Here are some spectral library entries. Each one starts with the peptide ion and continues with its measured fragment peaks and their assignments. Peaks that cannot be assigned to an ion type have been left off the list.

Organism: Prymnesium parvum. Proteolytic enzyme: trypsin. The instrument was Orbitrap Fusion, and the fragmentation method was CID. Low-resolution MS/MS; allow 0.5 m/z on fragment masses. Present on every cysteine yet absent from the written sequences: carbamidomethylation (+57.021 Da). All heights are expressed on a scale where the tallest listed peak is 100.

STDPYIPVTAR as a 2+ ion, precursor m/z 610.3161
1) 189.19 <3> [b_2]
2) 286.11 <11> [b_3-H2O]
3) 304.18 <14> [b_3]
4) 347.24 <4> [y_3]
5) 458.79 <11> [y_8++]
6) 543.36 <100> [y_5]
7) 564.21 <4> [b_5]
8) 656.50 <7> [y_6]
9) 659.33 <4> [b_6-H2O]
10) 660.35 <5> [b_6-NH3]
11) 677.30 <53> [b_6]
12) 916.60 <13> [y_8]
Assignment confidence: 99%

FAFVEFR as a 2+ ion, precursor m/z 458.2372
1) 175.15 <2> [y_1]
2) 191.15 <29> [a_2]
3) 201.11 <1> [b_2-H2O]
4) 219.16 <52> [b_2]
5) 322.21 <13> [y_2]
6) 349.22 <12> [y_5++ or b_3-NH3]
7) 366.17 <24> [b_3]
8) 367.22 <5> [b_3 iso1]
9) 437.30 <7> [a_4]
10) 449.22 <3> [precursor-H2O++]
11) 451.24 <23> [y_3]
12) 452.24 <6> [y_3 iso1]
13) 465.24 <3> [b_4]
14) 550.35 <32> [y_4]
15) 551.31 <8> [y_4 iso1]
16) 594.32 <4> [b_5]
17) 595.33 <2> [b_5 iso1]
18) 697.41 <100> [y_5]
19) 698.36 <43> [y_5 iso1]
20) 768.36 <5> [y_6]
21) 769.31 <2> [y_6 iso1]
Assignment confidence: 99%

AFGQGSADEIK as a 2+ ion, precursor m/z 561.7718
1) 191.15 <36> [a_2]
2) 219.12 <28> [b_2]
3) 260.22 <7> [y_2]
4) 276.07 <9> [b_3]
5) 288.15 <7> [y_5++]
6) 389.16 <12> [y_3]
7) 404.15 <19> [b_4]
8) 452.67 <25> [y_9++]
9) 526.20 <8> [y_10++]
10) 531.21 <9> [b_6-NH3]
11) 552.85 <100> [precursor-H2O++]
12) 662.35 <32> [y_6]
13) 719.35 <68> [y_7]
14) 846.51 <6> [b_9-NH3]
15) 847.46 <11> [y_8]
16) 863.43 <6> [b_9]
17) 904.46 <79> [y_9]
18) 976.41 <13> [b_10]
Assignment confidence: 99%

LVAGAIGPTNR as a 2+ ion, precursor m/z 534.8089
1) 175.08 <2> [y_1]
2) 185.21 <12> [a_2]
3) 213.20 <12> [b_2]
4) 272.23 <3> [y_2-NH3]
5) 284.26 <5> [b_3]
6) 313.17 <9> [a_4]
7) 341.15 <3> [b_4]
8) 384.31 <9> [a_5 or y_8-H2O++]
9) 412.25 <28> [b_5]
10) 428.73 <19> [y_9++]
11) 470.28 <2> [y_4-NH3]
12) 478.29 <3> [y_10++]
13) 487.29 <33> [y_4]
14) 497.31 <11> [a_6]
15) 544.32 <100> [y_5]
16) 582.44 <21> [b_7]
17) 657.42 <40> [y_6]
18) 728.36 <5> [y_7]
19) 785.47 <15> [y_8]
20) 856.51 <39> [y_9]
Assignment confidence: 99%